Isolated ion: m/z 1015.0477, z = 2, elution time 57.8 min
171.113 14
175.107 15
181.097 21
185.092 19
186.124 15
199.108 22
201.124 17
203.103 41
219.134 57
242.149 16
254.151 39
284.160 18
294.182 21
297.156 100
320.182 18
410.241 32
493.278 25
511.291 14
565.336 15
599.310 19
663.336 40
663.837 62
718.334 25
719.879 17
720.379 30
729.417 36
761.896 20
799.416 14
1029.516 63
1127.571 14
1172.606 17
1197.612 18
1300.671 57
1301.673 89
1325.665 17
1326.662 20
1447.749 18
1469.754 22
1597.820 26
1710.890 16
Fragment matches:
y2 +TV 219.13
y3 +T 320.18
y7 729.42
b11 1172.61
b12 +Q 1300.67
y2-H2O 201.12
b3-H2O 254.15
b6-H2O 565.34
int QPA 297.16
int PAQL 410.24
int PAQLT 511.29
b12 isotope 1301.67
Candidates, best first: {"ASLPTLGFTHFQPAQLTTV": 0.60}
Observed mass: 2028.081 Da

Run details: The material is from Homo sapiens. Proteins were subjected to digestion with trypsin. The spectra come from Q Exactive, and fragmentation was by HCD.